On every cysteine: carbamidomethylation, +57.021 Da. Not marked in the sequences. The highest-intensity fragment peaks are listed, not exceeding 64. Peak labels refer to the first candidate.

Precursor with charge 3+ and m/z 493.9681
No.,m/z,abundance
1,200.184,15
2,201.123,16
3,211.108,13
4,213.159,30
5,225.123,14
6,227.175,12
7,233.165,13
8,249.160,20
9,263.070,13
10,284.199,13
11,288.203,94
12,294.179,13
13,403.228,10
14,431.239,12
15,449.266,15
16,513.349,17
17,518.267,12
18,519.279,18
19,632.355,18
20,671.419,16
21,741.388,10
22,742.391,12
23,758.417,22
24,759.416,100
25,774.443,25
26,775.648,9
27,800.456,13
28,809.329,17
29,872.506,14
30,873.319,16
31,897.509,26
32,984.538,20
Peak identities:
b2	213.16
b3	284.20
y8(2+)	449.27
y4	513.35
y6	671.42
y7	800.46
y8	897.51
y9	984.54
Likeliest peptide: VIAIVSPESAPIKR [0.99]
Matched intensity: 22%
Cleavages seen: 7 of 13
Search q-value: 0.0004
Residues the ladder does not order: V1-I2, I4-V5, S9-A10, P11-R14

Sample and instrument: Organisms in this study: Synechococcus sp. and Picosynechococcus sp. PCC 7002. The sample: strain: PCC 7002; material: cells; medium: A+ medium, 37 °C, continuous light; treatment: biotin-phenol 2.5 mM 30 min then H2O2 10 mM 1 min (APEX2 labelling); extract: streptavidin enrichment of biotinylated proteins, on-bead trypsin digest. Digested with trypsin. Acquired on Q Exactive HF-X. Fragments with a clear isotope pattern were recalculated as singly charged ions.